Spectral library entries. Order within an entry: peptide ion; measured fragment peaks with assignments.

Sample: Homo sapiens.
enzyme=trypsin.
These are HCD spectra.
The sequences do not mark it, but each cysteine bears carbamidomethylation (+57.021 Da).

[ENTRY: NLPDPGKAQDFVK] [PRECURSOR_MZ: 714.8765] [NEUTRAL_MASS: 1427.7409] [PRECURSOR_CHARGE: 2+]
120.081 : 50 immonium F
129.102 : 101 y1-18
130.086 : 67 y1-17
136.076 : 95
147.113 : 150 y1
155.118 : 64
181.097 : 43
183.113 : 104
185.092 : 81 internal-PD-28
200.139 : 1000 a2
213.087 : 205 internal-PD
215.139 : 75
228.134 : 315 b2
246.180 : 56 y2
283.177 : 59 internal-PGK
393.249 : 75 y3
495.274 : 818 y9^2+
552.788 : 52 y10^2+
553.294 : 59 y10^2+ 13C
597.300 : 52 internal-PGKAQD
601.314 : 881 y11^2+
636.333 : 45 y5
657.856 : 62 y12^2+
662.844 : 42
706.362 : 43 precursor-17^2+
706.866 : 47 precursor-17^2+ 13C
707.374 : 134 y6
744.366 : 49
809.375 : 52
821.429 : 44
843.436 : 81
860.410 : 50
892.492 : 42 y8
956.455 : 46
973.496 : 47
989.542 : 642 y9
1055.513 : 75
1104.576 : 64 y10
1105.610 : 69
1201.621 : 491 y11
$$$$
Match confidence: 99%